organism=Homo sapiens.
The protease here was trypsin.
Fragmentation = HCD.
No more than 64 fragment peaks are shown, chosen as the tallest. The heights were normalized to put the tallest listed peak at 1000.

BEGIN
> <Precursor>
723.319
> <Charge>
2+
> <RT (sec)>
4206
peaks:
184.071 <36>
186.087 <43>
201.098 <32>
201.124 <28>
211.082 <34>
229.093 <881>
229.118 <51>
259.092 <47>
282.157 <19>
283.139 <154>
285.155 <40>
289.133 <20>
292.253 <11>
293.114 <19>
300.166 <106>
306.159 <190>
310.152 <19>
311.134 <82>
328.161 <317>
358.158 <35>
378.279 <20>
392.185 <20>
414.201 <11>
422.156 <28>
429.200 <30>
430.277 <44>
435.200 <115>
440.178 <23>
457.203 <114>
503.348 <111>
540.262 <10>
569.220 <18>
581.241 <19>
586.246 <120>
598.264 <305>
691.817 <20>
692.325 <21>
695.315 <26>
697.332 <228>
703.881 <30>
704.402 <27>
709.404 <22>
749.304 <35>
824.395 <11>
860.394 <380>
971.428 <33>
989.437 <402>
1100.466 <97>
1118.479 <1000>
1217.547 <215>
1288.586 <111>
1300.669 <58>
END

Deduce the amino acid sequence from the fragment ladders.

Precursor m/z 723.319 at 2+ works out to 1444.623 Da neutral mass.

Starting from water plus a proton (19.018), the y series reads from the C-terminus:
y2 306.159: +287.141 = possibly M + R, or T + W
y3 435.200: +129.041 = E
y4 598.264: +163.064 = Y
y5 697.332: +99.068 = V
y6 860.394: +163.062 = Y
y7 989.437: +129.043 = E
y8 1118.479: +129.042 = E
y9 1217.547: +99.068 = V
y10 1288.586: +71.039 = A
Difference between MH+ and the last y ion: 157.04 = N with the terminal +43.01

Reading from the N-terminal end, the b series starts at a proton (1.007):
b2 229.093: +228.086 = possibly M + P, or N + N
b3 328.161: +99.068 = V
b4 457.203: +129.042 = E
b5 586.246: +129.043 = E
b6 749.304: +163.058 = Y

Result: (+43.01)-NAVEEYVYE[gap 287.141], incomplete where a mass is shown.

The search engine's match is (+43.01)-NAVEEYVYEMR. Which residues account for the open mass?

- MR: calculated 287.142, observed 287.141
The whole peptide comes to 1444.629 Da, against 1444.623 measured.

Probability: 99%
Annotated peaks:
201.098 a2
201.124 int VE-CO
211.082 b2-H2O
229.093 b2
229.118 int VE
259.092 int EE
289.133 y2-NH3
293.114 int EY
300.166 a3
306.159 y2
310.152 b3-H2O
311.134 b3-NH3
328.161 b3
358.158 int VEE
422.156 int EEY
429.200 int AVEE
435.200 y3
440.178 b4-NH3
457.203 b4
569.220 b5-NH3
581.241 y4-NH3
586.246 b5
598.264 y4
697.332 y5
749.304 b6
860.394 y6
971.428 y7-H2O
989.437 y7
1100.466 y8-H2O
1118.479 y8
1217.547 y9
1288.586 y10